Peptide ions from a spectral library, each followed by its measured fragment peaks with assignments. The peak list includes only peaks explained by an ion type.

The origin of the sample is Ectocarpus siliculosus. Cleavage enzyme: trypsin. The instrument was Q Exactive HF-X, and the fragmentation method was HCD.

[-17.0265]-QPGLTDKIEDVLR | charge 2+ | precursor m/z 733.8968
101.07 / 13 Q immonium; 102.06 / 17 E immonium; 143.12 / 66 GL-CO internal; 171.11 / 15 GL internal; 175.12 / 100 y1;
181.10 / 14 a2; 209.09 / 22 b2; 215.14 / 14 LT internal; 243.14 / 14 IE internal; 254.15 / 12 GLT-H2O internal;
272.16 / 17 GLT internal; 288.20 / 13 y2; 351.20 / 84 a4; 379.20 / 29 b4; 387.27 / 74 y3;
436.76 / 12 y7++; 462.24 / 25 b5-H2O; 480.25 / 41 b5; 502.30 / 28 y4; 544.80 / 20 y9++;
545.30 / 23 y9++ isotope; 629.86 / 16 y11++; 630.35 / 21 y11++ isotope; 631.34 / 54 y5; 724.89 / 49 precursor-H2O++;
725.40 / 49 precursor-H2O++ isotope; 744.43 / 66 y6; 836.44 / 16 b8; 872.53 / 41 y7; 965.49 / 11 b9;
987.55 / 63 y8; 1080.52 / 23 b10; 1088.60 / 48 y9
Reliability: confident

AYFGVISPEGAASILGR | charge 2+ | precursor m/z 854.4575
120.08 / 43 F immonium; 136.08 / 40 Y immonium; 171.11 / 7 LG internal; 175.12 / 22 y1; 201.12 / 10 IS internal;
205.10 / 7 FG internal; 207.11 / 20 a2; 235.11 / 27 b2; 304.17 / 18 FGV internal; 368.16 / 7 YFG internal;
439.20 / 36 b4; 485.77 / 7 y10++; 486.27 / 9 y10++ isotope; 510.27 / 28 a5; 538.27 / 25 b5;
720.37 / 25 b7-H2O; 744.43 / 8 y8; 970.53 / 100 y10; 1057.56 / 100 y11; 1170.65 / 75 y12;
1326.73 / 12 y14
Reliability: confident

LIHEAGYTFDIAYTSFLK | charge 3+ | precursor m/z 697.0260
147.11 / 30 y1; 199.18 / 16 a2; 242.19 / 18 y2-H2O; 260.20 / 16 y2; 364.15 / 16 TFD internal;
493.28 / 20 b4; 494.29 / 24 y4; 564.31 / 14 b5; 574.28 / 24 b10++; 595.35 / 33 y5;
621.33 / 21 b6; 758.41 / 76 y6; 784.40 / 47 b7; 829.45 / 100 y7; 867.44 / 30 b8-H2O;
885.44 / 27 b8; 942.52 / 21 y8; 1057.54 / 25 y9; 1147.54 / 61 b10
Reliability: confident

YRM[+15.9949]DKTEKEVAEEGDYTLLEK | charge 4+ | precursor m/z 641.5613
258.14 / 10 y2-H2O; 276.15 / 6 y2; 389.24 / 10 y3; 462.20 / 4 b7-NH3++; 502.32 / 12 y4;
590.27 / 3 b9-H2O++; 599.94 / 3 b15+++; 600.28 / 4 b15+++ isotope; 603.37 / 19 y5; 648.82 / 6 b10++;
684.34 / 8 b11++; 748.86 / 11 b12++; 766.43 / 14 y6; 881.46 / 7 y7; 899.40 / 8 b15++;
938.48 / 16 y8; 940.41 / 100 b7; 1067.52 / 6 y9
Reliability: confident

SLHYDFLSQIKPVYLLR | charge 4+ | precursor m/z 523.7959
173.13 / 10 a2; 175.12 / 25 y1; 201.12 / 11 b2; 288.20 / 14 y2; 338.18 / 18 b3;
401.29 / 16 y3; 556.85 / 11 y9-NH3++; 564.35 / 17 y4; 608.87 / 34 y10++; 616.27 / 27 b5;
735.35 / 13 a6; 760.47 / 100 y6; 763.34 / 37 b6; 888.57 / 18 y7; 1001.65 / 11 y8
Reliability: confident

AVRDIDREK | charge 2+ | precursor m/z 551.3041
84.08 / 27 K-NH3 immonium; 129.10 / 56 y1-H2O; 143.12 / 28 a2; 147.11 / 19 y1; 171.11 / 11 b2;
258.15 / 10 y2-H2O; 327.21 / 9 b3; 413.73 / 17 b7++; 432.26 / 29 y3; 442.24 / 8 b4;
478.25 / 18 b8++; 542.30 / 59 precursor-H2O++; 542.79 / 100 precursor-NH3++; 660.37 / 10 y5; 670.36 / 37 b6;
775.40 / 9 y6
Reliability: confident